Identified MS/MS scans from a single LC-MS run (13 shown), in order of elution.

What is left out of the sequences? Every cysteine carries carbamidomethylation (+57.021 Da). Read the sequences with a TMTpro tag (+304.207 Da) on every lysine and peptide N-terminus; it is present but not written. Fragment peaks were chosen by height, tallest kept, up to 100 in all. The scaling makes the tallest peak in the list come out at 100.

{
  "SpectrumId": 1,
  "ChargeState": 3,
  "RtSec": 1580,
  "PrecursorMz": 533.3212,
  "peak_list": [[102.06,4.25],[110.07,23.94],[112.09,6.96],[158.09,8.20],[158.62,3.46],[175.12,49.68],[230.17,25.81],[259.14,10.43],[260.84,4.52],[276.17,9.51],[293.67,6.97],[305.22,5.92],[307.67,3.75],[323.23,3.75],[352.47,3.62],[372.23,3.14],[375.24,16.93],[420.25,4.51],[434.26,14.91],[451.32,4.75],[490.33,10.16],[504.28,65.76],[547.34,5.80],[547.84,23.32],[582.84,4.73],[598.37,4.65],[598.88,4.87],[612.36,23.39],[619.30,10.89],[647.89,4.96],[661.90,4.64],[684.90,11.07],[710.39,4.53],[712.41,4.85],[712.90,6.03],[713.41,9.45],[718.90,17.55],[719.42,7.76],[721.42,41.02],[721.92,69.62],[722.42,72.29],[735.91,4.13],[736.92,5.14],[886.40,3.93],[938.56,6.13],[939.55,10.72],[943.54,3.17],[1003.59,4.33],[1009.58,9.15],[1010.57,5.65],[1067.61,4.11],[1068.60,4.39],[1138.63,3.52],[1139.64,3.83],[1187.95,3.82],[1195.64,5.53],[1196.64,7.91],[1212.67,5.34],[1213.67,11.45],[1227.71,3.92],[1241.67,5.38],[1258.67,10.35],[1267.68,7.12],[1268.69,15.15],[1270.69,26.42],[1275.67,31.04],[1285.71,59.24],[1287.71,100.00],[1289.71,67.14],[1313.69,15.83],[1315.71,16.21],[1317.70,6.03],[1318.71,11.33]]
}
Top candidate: ELKDEVTR
ID confidence: 99%
Calculated monoisotopic mass: 1596.9332 Da
Error: +5.3 ppm
Peaks accounted for: 504.28 [y4] | 175.12 [y1] | 612.36 [b5^2+] | 547.84 [b4^2+] | 375.24 [y3] | 434.26 [b1] | 619.30 [y5] | 259.14 [y2-NH3] | 490.33 [b3^2+] | 276.17 [y2] | 158.09 [y1-NH3] | 112.09 [Imm-R-NH3] | 305.22 [tag ion] | 547.34 [b2] | 582.84 [y7^2+] | 661.90 [b6^2+] | 102.06 [Imm-E]

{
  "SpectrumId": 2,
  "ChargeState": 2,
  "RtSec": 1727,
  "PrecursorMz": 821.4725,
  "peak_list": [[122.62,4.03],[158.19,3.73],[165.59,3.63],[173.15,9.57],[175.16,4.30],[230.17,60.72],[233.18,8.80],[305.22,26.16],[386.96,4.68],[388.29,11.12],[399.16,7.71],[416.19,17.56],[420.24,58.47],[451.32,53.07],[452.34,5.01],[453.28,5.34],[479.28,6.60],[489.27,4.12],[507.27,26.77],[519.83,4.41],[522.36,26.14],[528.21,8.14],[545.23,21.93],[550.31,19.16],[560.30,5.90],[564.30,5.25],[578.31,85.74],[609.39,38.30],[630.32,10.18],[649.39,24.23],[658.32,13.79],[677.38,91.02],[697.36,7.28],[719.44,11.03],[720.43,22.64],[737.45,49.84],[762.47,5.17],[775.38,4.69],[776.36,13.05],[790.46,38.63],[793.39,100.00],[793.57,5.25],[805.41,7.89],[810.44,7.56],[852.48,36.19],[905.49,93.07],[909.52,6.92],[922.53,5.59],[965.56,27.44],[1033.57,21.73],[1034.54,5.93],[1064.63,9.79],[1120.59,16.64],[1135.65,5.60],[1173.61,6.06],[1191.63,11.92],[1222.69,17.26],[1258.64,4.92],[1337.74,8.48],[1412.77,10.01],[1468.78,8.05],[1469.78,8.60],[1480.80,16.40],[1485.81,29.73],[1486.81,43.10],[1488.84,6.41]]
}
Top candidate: DSAVLDQSAK
ID confidence: 99%
Calculated monoisotopic mass: 1640.9230 Da
Error: +4.5 ppm
Peaks accounted for: 905.49 [b6] | 677.38 [b4] | 578.31 [b3] | 420.24 [b1] | 451.32 [y1] | 737.45 [y4] | 790.46 [b5] | 609.39 [y3] | 852.48 [y5] | 965.56 [y6] | 507.27 [b2] | 305.22 [tag ion] | 522.36 [y2] | 649.39 [a4] | 720.43 [y4-NH3] | 1033.57 [b7] | 550.31 [a3] | 1222.69 [y9] | 1120.59 [b8] | 1191.63 [b9] | 719.44 [y4-H2O] | 1064.63 [y7] | 479.28 [a2] | 1173.61 [b9-H2O] | 560.30 [b3-H2O] | 1135.65 [y8] | 762.47 [a5] | 489.27 [b2-H2O]

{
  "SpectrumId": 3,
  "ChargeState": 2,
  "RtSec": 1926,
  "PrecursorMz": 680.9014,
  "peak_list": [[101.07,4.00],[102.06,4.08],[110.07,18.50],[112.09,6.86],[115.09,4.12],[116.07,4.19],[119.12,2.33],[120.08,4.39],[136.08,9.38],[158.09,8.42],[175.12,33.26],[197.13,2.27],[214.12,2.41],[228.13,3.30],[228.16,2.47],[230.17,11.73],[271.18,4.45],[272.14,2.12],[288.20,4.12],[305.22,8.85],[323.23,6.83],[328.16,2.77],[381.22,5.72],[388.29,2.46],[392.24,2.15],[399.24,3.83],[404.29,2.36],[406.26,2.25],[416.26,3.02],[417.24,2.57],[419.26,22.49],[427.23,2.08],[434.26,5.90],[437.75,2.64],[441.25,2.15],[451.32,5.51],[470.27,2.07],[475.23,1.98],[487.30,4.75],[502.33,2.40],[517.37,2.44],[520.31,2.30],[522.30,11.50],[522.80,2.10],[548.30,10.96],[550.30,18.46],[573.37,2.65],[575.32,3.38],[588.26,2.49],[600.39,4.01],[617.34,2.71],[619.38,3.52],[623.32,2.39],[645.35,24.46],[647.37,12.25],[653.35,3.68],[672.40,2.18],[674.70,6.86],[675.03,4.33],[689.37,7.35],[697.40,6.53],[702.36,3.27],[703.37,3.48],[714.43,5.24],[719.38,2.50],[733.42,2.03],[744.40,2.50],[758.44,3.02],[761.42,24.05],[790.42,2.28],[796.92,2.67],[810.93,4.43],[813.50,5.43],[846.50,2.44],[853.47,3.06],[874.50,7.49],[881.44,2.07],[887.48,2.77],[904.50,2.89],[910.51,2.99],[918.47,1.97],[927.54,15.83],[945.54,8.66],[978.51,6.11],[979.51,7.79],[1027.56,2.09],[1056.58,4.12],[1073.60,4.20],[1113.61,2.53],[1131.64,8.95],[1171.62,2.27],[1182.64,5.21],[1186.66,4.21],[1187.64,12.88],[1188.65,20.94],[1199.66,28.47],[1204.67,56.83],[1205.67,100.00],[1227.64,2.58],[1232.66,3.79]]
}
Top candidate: ENVNLAQIR
ID confidence: 99%
Calculated monoisotopic mass: 1359.7795 Da
Error: +6.4 ppm
Peaks accounted for: 175.12 [y1] | 761.42 [b4] | 927.54 [y8] | 647.37 [b3] | 548.30 [b2] | 305.22 [tag ion] | 945.54 [b6] | 158.09 [y1-NH3] | 874.50 [b5] | 112.09 [Imm-R-NH3] | 697.40 [y6-NH3] | 434.26 [b1] | 813.50 [y7] | 714.43 [y6] | 487.30 [y4] | 271.18 [y2-NH3] | 1186.66 [b8] | 1073.60 [b7] | 288.20 [y2] | 1056.58 [b7-NH3] | 102.06 [Imm-E] | 101.07 [Imm-Q] | 399.24 [y3-NH3] | 619.38 [a3] | 416.26 [y3] | 910.51 [y8-NH3] | 328.16 [int(NVN)] | 744.40 [b4-NH3] | 846.50 [a5] | 520.31 [a2] | 406.26 [a1] | 441.25 [int(NVNL)] | 427.23 [int(NLAQ)] | 470.27 [y4-NH3] | 733.42 [a4]

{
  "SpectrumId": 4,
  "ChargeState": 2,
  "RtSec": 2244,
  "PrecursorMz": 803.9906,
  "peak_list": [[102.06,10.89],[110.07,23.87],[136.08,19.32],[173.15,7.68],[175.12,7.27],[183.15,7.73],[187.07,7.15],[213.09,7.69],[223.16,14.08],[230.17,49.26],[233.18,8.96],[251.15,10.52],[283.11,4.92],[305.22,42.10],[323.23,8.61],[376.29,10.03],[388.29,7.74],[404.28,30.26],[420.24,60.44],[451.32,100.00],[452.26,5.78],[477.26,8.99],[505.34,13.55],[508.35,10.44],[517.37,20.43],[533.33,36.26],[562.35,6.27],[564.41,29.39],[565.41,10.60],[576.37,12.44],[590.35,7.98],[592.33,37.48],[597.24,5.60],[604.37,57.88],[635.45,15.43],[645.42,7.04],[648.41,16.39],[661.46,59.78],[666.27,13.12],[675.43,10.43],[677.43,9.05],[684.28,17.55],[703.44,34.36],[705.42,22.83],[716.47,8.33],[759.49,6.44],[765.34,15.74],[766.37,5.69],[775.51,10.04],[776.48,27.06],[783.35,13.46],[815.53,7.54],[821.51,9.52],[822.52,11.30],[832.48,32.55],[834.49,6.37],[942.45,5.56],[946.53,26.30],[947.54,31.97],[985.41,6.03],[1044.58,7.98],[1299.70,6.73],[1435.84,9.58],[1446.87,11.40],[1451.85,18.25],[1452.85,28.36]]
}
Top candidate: DLAVENPIK
ID confidence: 99%
Calculated monoisotopic mass: 1605.9587 Da
Error: +4.9 ppm
Peaks accounted for: 451.32 [y1] | 420.24 [b1] | 661.46 [y3] | 604.37 [b3] | 305.22 [tag ion] | 533.33 [b2] | 703.44 [b4] | 832.48 [b5] | 946.53 [b6] | 505.34 [a2] | 576.37 [a3] | 102.06 [Imm-E] | 775.51 [y4]

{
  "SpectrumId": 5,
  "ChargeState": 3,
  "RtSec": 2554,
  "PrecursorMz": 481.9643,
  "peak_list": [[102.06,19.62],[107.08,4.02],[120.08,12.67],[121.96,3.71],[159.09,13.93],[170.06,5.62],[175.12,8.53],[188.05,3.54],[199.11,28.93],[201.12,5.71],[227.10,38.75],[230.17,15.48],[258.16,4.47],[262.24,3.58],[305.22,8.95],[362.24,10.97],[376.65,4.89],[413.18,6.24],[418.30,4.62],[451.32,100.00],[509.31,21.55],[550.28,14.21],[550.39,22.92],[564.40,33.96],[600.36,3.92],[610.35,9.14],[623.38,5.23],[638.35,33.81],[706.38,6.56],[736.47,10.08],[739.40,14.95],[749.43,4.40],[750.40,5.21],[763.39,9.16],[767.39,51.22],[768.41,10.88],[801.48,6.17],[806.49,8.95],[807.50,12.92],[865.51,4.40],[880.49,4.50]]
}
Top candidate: GFEEIIK
ID confidence: 98%
Calculated monoisotopic mass: 1442.8630 Da
Error: +5.6 ppm
Peaks accounted for: 451.32 [y1] | 767.39 [b4] | 564.40 [y2] | 638.35 [b3] | 509.31 [b2] | 102.06 [Imm-E] | 739.40 [a4] | 120.08 [Imm-F] | 362.24 [b1] | 610.35 [a3] | 305.22 [tag ion] | 880.49 [b5]

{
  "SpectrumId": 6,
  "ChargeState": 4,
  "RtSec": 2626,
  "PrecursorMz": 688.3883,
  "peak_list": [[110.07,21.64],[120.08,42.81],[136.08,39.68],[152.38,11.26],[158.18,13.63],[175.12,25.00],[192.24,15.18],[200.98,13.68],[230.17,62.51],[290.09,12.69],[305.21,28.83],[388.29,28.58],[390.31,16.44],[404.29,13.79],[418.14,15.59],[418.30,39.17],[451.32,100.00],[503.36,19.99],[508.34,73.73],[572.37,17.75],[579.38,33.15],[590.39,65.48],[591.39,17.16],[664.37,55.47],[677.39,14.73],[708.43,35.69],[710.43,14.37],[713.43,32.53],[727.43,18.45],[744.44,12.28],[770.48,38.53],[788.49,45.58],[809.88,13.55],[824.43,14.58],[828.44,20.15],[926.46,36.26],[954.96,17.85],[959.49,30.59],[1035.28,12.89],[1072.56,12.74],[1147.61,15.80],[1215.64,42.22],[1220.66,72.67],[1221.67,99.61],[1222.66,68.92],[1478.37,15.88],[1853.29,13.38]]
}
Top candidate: VVSPTISSPVCQEQLIEAGK
ID confidence: 90%
Calculated monoisotopic mass: 2749.5181 Da
Error: +2.2 ppm
Peaks accounted for: 451.32 [y1] | 508.34 [y2] | 590.39 [b3] | 788.49 [b5] | 770.48 [b5-H2O] | 708.43 [y4] | 579.38 [y3] | 305.21 [tag ion] | 503.36 [b2] | 572.37 [b3-H2O] | 404.29 [b1]

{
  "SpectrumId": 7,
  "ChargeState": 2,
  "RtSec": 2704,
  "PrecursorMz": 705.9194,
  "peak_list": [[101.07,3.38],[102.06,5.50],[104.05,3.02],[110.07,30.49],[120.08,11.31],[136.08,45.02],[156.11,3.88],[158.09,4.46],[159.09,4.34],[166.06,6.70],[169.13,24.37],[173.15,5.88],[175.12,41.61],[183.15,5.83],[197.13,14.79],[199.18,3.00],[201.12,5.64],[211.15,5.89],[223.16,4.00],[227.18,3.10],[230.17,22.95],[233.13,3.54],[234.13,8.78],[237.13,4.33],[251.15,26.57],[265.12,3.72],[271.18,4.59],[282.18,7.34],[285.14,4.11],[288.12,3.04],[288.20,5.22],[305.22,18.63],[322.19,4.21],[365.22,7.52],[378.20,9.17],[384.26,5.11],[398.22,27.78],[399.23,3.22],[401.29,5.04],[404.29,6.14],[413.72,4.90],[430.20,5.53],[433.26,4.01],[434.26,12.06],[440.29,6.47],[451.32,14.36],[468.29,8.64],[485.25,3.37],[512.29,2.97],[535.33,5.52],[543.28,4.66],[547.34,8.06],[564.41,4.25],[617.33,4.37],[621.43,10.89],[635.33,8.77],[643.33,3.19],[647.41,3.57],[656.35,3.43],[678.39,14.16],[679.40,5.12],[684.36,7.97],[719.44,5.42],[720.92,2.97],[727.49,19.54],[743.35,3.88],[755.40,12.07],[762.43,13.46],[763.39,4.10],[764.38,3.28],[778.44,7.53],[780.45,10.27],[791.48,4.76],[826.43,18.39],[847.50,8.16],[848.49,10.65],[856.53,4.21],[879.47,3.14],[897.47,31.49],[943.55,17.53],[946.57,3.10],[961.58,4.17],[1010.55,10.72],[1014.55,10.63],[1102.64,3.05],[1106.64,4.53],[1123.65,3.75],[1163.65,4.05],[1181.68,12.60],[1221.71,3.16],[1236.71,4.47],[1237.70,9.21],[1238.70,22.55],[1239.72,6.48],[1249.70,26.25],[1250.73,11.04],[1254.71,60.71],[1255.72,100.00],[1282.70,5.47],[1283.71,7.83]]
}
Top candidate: YSEAAALLIR
ID confidence: 99%
Calculated monoisotopic mass: 1409.8203 Da
Error: +2.8 ppm
Peaks accounted for: 136.08 [Imm-Y] | 175.12 [y1] | 897.47 [b6] | 727.49 [y7] | 305.22 [tag ion] | 826.43 [b5] | 943.55 [y9] | 755.40 [b4] | 1010.55 [b7] | 468.29 [b1] | 684.36 [b3] | 440.29 [a1] | 102.06 [Imm-E] | 288.20 [y2] | 384.26 [y3-NH3] | 401.29 [y3] | 271.18 [y2-NH3] | 1236.71 [b9] | 158.09 [y1-NH3] | 856.53 [y8] | 1123.65 [b8] | 656.35 [a3] | 879.47 [b6-H2O] | 288.12 [int(SEA)]

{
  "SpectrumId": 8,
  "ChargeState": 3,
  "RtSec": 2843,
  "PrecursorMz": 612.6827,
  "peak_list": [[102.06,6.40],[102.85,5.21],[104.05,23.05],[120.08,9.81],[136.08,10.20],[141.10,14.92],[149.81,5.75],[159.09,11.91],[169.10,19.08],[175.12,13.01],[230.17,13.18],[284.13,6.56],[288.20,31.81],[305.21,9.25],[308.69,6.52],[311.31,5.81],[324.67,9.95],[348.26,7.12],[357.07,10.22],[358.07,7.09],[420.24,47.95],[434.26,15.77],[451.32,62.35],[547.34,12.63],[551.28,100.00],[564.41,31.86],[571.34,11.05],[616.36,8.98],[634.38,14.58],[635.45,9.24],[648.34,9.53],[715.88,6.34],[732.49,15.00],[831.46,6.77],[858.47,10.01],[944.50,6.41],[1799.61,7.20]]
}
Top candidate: DMPPLMDPALK
ID confidence: 99%
Calculated monoisotopic mass: 1835.0182 Da
Error: +4.4 ppm
Peaks accounted for: 551.28 [b2] | 451.32 [y1] | 420.24 [b1] | 564.41 [y2] | 104.05 [Imm-M] | 169.10 [int(PA)] | 732.49 [y4] | 141.10 [int(PA-CO)] | 634.38 [y9-H2O^2+] | 858.47 [b5] | 648.34 [b3] | 305.21 [tag ion] | 635.45 [y3] | 284.13 [int(DPA)]

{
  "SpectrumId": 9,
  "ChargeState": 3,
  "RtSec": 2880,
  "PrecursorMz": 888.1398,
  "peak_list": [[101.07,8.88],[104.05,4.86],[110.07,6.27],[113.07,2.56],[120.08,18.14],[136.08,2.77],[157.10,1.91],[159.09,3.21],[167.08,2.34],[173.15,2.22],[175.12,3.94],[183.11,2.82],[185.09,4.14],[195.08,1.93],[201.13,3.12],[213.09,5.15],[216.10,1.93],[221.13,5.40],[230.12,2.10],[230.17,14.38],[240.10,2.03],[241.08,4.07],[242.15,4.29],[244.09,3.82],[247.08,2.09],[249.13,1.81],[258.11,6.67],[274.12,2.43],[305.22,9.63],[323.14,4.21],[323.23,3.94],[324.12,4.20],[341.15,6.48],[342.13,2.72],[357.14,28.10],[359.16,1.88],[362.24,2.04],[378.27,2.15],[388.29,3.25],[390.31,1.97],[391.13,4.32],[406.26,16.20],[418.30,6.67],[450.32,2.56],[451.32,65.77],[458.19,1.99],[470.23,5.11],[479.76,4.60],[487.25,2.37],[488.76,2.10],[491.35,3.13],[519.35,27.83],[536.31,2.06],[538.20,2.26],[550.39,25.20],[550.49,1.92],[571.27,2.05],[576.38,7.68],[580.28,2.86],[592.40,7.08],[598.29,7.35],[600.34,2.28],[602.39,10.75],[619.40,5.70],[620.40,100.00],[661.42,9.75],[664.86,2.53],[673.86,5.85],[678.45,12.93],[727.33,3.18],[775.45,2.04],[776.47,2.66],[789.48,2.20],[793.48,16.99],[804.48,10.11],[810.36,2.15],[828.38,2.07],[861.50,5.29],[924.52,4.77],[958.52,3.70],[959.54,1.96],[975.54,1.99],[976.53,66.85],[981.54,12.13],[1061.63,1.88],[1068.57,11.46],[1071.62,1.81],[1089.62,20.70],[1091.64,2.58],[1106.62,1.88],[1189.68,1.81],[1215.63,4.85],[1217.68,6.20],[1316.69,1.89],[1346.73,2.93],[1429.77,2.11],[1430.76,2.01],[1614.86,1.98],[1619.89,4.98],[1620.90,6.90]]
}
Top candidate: TLTPSGDLQETFSGMDQVK
ID confidence: 99%
Calculated monoisotopic mass: 2661.3817 Da
Error: +6.0 ppm
Peaks accounted for: 620.40 [b3] | 976.53 [b7] | 451.32 [y1] | 357.14 [int(PSGD)] | 519.35 [b2] | 550.39 [y2] | 1089.62 [b8] | 120.08 [Imm-F] | 793.48 [y4] | 406.26 [b1] | 678.45 [y3] | 981.54 [y6] | 1068.57 [y7] | 602.39 [b3-H2O] | 804.48 [b5] | 661.42 [y3-NH3] | 305.22 [tag ion] | 101.07 [Imm-Q] | 598.29 [int(PSGDLQ)] | 592.40 [a3] | 258.11 [int(QE)] | 341.15 [int(QET-H2O)] | 1217.68 [b9] | 221.13 [int(TF-CO)] | 861.50 [b6] | 470.23 [int(PSGDL)] | 104.05 [Imm-M] | 924.52 [y5] | 391.13 [int(SGMD)] | 242.15 [int(LQ)] | 185.09 [int(PS)] | 244.09 [int(DQ)] | 958.52 [b7-H2O] | 491.35 [a2] | 1346.73 [b10] | 167.08 [int(PS-H2O)] | 378.27 [a1] | 230.12 [int(QE-CO)] | 247.08 [int(MD)] | 240.10 [int(QE-H2O)] | 216.10 [int(DQ-CO)] | 157.10 [int(PS-CO)] | 1316.69 [y9] | 359.16 [int(QET)] | 1061.63 [a8] | 249.13 [int(TF)] | 1189.68 [a9]

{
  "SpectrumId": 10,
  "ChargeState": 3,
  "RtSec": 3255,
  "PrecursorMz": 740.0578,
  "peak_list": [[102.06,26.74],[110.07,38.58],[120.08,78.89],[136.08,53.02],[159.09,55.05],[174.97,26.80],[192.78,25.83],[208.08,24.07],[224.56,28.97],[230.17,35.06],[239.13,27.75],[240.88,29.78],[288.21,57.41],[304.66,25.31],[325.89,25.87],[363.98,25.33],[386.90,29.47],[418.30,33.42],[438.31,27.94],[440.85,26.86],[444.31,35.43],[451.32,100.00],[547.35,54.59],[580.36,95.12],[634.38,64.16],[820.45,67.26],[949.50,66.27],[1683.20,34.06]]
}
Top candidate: IESWENAEDFLEK
ID confidence: 99%
Calculated monoisotopic mass: 2217.1451 Da
Error: +2.9 ppm
Peaks accounted for: 451.32 [y1] | 580.36 [y2] | 120.08 [Imm-F] | 820.45 [b4] | 949.50 [b5] | 634.38 [b3] | 159.09 [Imm-W] | 547.35 [b2] | 418.30 [b1] | 102.06 [Imm-E]

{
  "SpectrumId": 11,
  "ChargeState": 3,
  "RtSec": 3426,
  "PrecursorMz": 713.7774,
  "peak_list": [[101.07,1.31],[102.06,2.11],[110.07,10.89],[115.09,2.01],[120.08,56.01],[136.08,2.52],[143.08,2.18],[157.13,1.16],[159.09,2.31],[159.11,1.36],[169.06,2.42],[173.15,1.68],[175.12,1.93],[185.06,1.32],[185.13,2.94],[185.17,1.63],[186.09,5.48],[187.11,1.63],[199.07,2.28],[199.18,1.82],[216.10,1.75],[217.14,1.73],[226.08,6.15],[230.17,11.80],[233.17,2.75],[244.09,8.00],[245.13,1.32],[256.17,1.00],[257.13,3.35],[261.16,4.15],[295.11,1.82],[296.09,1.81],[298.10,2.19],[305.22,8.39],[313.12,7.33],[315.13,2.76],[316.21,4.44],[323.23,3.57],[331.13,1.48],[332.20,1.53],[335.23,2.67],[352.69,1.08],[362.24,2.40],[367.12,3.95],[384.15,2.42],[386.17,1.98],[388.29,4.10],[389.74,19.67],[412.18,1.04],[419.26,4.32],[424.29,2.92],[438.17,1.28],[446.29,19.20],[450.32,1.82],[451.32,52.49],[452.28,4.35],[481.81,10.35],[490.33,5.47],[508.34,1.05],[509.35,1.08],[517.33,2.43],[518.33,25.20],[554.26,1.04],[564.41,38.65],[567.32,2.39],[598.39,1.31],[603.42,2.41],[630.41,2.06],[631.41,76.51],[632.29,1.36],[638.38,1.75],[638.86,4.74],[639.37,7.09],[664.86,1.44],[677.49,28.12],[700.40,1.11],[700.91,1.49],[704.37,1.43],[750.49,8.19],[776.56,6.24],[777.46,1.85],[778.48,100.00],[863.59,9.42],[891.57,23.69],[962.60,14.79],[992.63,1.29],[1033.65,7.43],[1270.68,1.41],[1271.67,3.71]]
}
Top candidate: GGVLFIAANESVLLK
ID confidence: 99%
Calculated monoisotopic mass: 2138.2960 Da
Error: +6.7 ppm
Peaks accounted for: 778.48 [b5] | 631.41 [b4] | 120.08 [Imm-F] | 451.32 [y1] | 564.41 [y2] | 677.49 [y3] | 518.33 [b3] | 891.57 [b6] | 962.60 [b7] | 863.59 [y5] | 305.22 [tag ion] | 750.49 [a5] | 244.09 [int(NE)] | 1033.65 [b8] | 313.12 [int(NES-H2O)] | 776.56 [y4] | 226.08 [int(NE-H2O)] | 186.09 [int(AN)] | 490.33 [a3] | 419.26 [b2] | 261.16 [int(LF)] | 257.13 [int(AAN)] | 185.13 [int(IA)] | 315.13 [int(ANE)] | 233.17 [int(LF-CO)] | 603.42 [a4] | 362.24 [b1] | 143.08 [int(AA)] | 102.06 [Imm-E] | 115.09 [int(AA-CO)] | 386.17 [int(AANE)] | 216.10 [int(NE-CO)] | 187.11 [int(SV)] | 332.20 [int(FIA)] | 331.13 [int(NES)] | 159.11 [int(SV-CO)] | 992.63 [y6] | 157.13 [int(IA-CO)] | 256.17 [int(IAA)]

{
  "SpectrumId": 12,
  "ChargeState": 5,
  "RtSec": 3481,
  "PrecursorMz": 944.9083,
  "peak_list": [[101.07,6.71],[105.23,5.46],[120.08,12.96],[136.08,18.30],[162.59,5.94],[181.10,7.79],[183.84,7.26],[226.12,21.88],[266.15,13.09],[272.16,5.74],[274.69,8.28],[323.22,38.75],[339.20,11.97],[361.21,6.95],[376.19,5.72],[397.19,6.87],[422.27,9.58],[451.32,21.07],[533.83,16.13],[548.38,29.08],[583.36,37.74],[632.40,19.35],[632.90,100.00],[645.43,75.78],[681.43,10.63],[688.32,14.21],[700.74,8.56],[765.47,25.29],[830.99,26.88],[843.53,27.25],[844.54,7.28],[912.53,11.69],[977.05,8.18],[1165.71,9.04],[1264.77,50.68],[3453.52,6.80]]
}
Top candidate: KAEEVVPPAMYQFSQYVCQQTGLEM(+15.99)PQLPTPPK
ID confidence: 90%
Calculated monoisotopic mass: 4719.4572 Da
Error: +10.1 ppm
Peaks accounted for: 632.90 [b6^2+] | 645.43 [y3] | 1264.77 [b6] | 323.22 [y3^2+] | 583.36 [b5^2+] | 548.38 [y2] | 843.53 [y5] | 830.99 [b10^2+] | 765.47 [b9^2+] | 226.12 [int(PQ)] | 451.32 [y1] | 136.08 [Imm-Y] | 533.83 [b4^2+] | 688.32 [int(PPAMYQ)] | 266.15 [int(PPA)] | 120.08 [Imm-F] | 339.20 [int(PQL)] | 912.53 [b11^2+] | 681.43 [b7^2+] | 422.27 [y5^2+] | 1165.71 [b5] | 274.69 [y2^2+] | 397.19 [int(PPAM)] | 101.07 [Imm-Q] | 272.16 [int(TGL)]

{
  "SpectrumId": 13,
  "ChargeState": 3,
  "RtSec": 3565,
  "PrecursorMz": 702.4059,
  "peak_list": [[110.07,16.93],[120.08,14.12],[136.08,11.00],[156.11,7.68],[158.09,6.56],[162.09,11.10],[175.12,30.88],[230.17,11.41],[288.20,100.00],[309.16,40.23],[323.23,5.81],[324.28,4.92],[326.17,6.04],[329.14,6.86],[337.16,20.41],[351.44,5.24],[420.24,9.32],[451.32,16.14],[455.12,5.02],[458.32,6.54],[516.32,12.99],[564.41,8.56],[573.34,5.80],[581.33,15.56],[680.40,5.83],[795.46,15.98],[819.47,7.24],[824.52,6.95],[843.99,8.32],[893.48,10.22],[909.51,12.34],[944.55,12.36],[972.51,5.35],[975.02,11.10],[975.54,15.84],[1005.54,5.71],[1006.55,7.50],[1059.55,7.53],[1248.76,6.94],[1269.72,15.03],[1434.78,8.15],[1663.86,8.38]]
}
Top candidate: DIFRPLDILSDLDLR
ID confidence: 99%
Calculated monoisotopic mass: 2104.1853 Da
Error: +5.0 ppm
Peaks accounted for: 288.20 [y2] | 175.12 [y1] | 795.46 [b11^2+] | 581.33 [b7^2+] | 1269.72 [y11] | 120.08 [Imm-F] | 516.32 [y4] | 944.55 [y8] | 909.51 [b13^2+] | 420.24 [b1] | 819.47 [b4-NH3] | 158.09 [y1-NH3] | 326.17 [int(PLD)] | 680.40 [b3]

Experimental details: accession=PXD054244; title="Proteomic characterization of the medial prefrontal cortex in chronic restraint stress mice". This one is from Mus musculus. Conditions of this sample: material: medial prefrontal cortex. Protein cleavage by trypsin. Tandem mass spectra were obtained on Orbitrap Fusion Lumos.